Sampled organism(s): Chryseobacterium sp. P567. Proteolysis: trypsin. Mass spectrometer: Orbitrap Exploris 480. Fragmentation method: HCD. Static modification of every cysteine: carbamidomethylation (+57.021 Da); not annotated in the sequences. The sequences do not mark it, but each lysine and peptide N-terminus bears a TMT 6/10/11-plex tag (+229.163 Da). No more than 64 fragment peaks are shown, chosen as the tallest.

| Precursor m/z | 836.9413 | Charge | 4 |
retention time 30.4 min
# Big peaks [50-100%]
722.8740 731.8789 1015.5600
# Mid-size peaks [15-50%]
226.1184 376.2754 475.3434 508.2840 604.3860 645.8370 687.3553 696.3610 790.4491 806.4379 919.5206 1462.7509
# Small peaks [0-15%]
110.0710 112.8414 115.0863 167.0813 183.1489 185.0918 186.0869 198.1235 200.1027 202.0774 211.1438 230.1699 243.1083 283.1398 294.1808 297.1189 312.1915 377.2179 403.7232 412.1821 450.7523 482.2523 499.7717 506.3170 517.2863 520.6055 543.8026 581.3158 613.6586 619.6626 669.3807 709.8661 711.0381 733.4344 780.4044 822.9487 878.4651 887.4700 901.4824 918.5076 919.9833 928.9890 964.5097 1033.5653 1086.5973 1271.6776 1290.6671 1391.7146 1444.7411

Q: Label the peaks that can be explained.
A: y1 = 376.2754; y2 = 475.3434; y3 = 604.3860; y4 = 733.4344; y5 = 790.4491; y6 = 918.5076; y7 = 1015.5600; y7²⁺ = 508.2840; y8 = 1086.5973; y8²⁺ = 543.8026; y11 = 1271.6776; b2 = 506.3170; b3 = 669.3807; b4 = 806.4379; b4²⁺ = 403.7232; b5 = 919.5206; b6 = 1033.5653; b6²⁺ = 517.2863; b7²⁺ = 581.3158; b8 = 1290.6671; b8²⁺ = 645.8370; y3-NH3²⁺ = 294.1808; y6-NH3 = 901.4824; y6-H2O²⁺ = 450.7523; y7-NH3²⁺ = 499.7717; b14-H2O²⁺ = 928.9890; b15-H2O²⁺ = 964.5097; internal SP-H2O = 167.0813; internal PI-CO = 183.1489; internal SP = 185.0918; internal QG = 186.0869; internal PQ-CO = 198.1235; internal AQ = 200.1027; internal PI = 211.1438; internal PQ = 226.1184; internal NQ = 243.1083; internal PQG = 283.1398; internal PIT = 312.1915; internal PQGE = 412.1821; Imm-H = 110.0710; cleaved tag = 230.1699

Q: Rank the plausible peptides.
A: YIYHINQESSPITVAQGGAAPQGEEVK (prob. 0.99)